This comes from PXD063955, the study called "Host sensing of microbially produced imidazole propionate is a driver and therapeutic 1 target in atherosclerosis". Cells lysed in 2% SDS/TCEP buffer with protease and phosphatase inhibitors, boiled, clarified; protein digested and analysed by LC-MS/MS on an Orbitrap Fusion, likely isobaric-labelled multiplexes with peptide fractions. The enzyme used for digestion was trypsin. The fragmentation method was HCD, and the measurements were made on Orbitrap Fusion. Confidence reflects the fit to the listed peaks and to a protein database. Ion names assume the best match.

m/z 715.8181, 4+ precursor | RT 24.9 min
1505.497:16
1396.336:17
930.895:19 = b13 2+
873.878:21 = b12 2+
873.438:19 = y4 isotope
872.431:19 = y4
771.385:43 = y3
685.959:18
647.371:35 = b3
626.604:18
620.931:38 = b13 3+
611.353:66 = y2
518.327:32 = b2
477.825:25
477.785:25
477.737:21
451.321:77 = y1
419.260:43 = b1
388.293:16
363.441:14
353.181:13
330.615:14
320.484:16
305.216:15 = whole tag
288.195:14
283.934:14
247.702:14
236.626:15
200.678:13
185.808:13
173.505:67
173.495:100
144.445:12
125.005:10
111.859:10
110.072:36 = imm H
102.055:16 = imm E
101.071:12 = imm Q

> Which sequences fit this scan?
{"[+304.2071]-NVEC[+57.0215]GEGHFC[+57.0215]HDNQTC[+57.0215]C[+57.0215]K[+304.2071]": "very high, 99%"}

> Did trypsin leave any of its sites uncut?
No, none.

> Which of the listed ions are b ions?
b1, b2, b3, b12 and b13.